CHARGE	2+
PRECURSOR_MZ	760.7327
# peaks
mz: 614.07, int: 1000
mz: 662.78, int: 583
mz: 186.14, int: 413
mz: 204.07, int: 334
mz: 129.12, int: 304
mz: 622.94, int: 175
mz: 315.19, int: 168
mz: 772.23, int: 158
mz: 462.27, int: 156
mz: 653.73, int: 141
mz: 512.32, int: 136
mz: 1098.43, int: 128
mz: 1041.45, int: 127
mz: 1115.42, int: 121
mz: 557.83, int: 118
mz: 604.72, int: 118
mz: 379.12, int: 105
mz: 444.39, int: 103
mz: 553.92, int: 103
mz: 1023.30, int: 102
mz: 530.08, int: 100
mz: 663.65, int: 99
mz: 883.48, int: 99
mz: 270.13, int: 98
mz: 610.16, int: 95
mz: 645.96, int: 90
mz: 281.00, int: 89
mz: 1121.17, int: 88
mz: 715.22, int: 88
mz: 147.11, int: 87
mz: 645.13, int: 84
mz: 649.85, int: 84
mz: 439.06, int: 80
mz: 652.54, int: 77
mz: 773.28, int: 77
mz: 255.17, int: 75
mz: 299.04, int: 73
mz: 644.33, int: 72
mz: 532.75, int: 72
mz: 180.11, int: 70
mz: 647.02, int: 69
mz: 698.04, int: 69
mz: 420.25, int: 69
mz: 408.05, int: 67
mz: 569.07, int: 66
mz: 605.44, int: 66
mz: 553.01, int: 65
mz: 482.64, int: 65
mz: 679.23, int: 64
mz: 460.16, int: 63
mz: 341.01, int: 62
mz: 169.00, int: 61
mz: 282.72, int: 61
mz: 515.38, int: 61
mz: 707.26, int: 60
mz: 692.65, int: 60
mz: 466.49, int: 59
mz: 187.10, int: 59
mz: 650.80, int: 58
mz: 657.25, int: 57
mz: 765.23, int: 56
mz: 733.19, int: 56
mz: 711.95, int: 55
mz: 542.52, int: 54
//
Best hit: KGS[Phospho]AEGS[Phospho]S[Phospho]DEEGK 99%
Mods: phosphorylation on S3, phosphorylation on S7 and phosphorylation on S8 | Molecular formula: C49H84N15O34P3 | Calculated mass: 1519.4518 Da | Precursor mass error: -0.6 ppm | From protein: Hepatoma-derived growth factor (Hdgf, P51859) | Order taken from the database: K1-G2, S3-E5, S7-D9
Fragment annotation:
186.14 → b2
204.07 → y2
129.12 → y1-H2O
315.19 → y3-H2O
462.27 → y4
512.32 → b6-H3PO4
530.08 → b9²⁺
610.16 → b6
147.11 → y1
255.17 → b3-H3PO4
553.01 → b5
679.23 → b7-H3PO4
169.00 → b2-NH3

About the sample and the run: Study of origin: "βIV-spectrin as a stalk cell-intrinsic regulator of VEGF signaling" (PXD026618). The sample material stems from Mus musculus. The sample: material: endothelial cells; extract: phosphopeptide enrichment, TiO2. The measurements were made on Orbitrap Fusion Lumos. Fragment m/z values are accurate only to about 0.5.